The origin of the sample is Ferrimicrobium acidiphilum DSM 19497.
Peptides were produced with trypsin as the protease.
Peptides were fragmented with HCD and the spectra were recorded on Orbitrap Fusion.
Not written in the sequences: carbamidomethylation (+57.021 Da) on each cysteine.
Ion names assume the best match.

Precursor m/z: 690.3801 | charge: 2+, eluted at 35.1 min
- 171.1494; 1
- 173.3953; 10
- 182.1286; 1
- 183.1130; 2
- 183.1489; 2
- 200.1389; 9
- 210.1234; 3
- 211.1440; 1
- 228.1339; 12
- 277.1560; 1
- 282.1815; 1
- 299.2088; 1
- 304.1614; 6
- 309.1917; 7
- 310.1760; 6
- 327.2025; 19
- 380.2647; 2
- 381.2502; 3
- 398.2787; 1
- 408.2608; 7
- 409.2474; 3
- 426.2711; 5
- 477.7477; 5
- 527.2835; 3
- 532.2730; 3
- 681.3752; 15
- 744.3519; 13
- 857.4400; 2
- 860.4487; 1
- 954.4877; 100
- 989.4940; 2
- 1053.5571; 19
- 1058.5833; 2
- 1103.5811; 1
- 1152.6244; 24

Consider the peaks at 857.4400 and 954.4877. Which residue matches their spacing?
Gap of 97.0477 observed, consistent with residue mass 97.0528 for proline (P).

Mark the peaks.
y2 (304.16) | y4 (532.27) | y6 (744.35) | y7 (857.44) | y8 (954.49) | y8^2 (477.75) | y9 (1053.56) | y9^2 (527.28) | y10 (1152.62) | b2 (228.13) | b3 (327.20) | b4 (426.27) | b2-18 (210.12) | b3-18 (309.19) | b3-17 (310.18) | b4-18 (408.26) | b4-17 (409.25) | b10-18 (1058.58) | a2 (200.14) | a3 (299.21) | a4 (398.28) | parent-18^2 (681.38) | internal PL-28 (183.15) | internal PL (211.14)

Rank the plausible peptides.
QVVVPLPDLDER (confident)

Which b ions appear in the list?
b2, b3 and b4.

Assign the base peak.
Peak at m/z 954.4877, assigned y8: the last 8 residues (PLPDLDER), charge 1+.